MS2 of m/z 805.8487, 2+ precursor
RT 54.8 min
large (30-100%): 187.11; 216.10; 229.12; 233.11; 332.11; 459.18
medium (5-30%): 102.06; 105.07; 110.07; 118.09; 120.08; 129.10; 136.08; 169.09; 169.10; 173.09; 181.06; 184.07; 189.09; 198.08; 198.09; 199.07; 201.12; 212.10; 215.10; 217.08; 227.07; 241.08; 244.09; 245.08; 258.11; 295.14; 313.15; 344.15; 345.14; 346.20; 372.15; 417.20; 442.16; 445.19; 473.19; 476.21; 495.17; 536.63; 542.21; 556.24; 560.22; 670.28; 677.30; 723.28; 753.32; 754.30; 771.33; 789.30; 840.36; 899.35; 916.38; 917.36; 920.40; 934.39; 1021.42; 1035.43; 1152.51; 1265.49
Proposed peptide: SQENPNTYSEDLDV (confidence 99%)
Mods: none | Molecular formula: C66H99N17O30 | Monoisotopic mass: 1609.6744 Da | Share of listed intensity explained: 77% | Cleavages seen: 11 of 13 | Source protein: Proenkephalin-B (Pdyn, O35417) | Position in protein: 235-248 | Protein's organism: Mus musculus | Precursor neutral mass: 1609.683 Da
Ion assignments:
102.06	imm. E
118.09	y1
136.08	imm. Y
189.09	int SE-CO
198.09	b2-H2O
199.07	b2-NH3
201.12	int DL-CO
212.10	int NP
215.10	y2-H2O
216.10	b2
217.08	int SE
227.07	int ED-H2O
229.12	int DL
233.11	y2
244.09	int EN
245.08	int ED
258.11	int QE
295.14	int PNT-H2O
313.15	int PNT
332.11	int SED
344.15	int DLD
345.14	b3
346.20	y3
372.15	int QEN
442.16	b4-NH3
445.19	int SEDL
459.18	b4
473.19	int EDLD
476.21	int PNTY
495.17	int YSED
556.24	b5
670.28	b6
677.30	y6
753.32	b7-H2O
754.30	b7-NH3
771.33	b7
840.36	y7
916.38	b8-H2O
917.36	b8-NH3
934.39	b8
1021.42	b9
1152.51	y10
1265.49	b11

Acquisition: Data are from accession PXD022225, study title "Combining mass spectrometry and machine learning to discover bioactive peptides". Taxon: Mus musculus. Heat-stabilized tissue extracted with 0.5% acetic acid or 6 M urea, 10 kDa MWCO filtration, C8 StageTips, no reduction/alkylation; nano-LC C18 160 min gradient on Q Exactive/QE HF, top6 HCD DDA. The sample: material: brain; strain: C57BL/KS; genotype: Lepr db/+; health: lean control; time: age 15 weeks. The peptides were analyzed without enzymatic digestion. MS/MS fragmentation: HCD.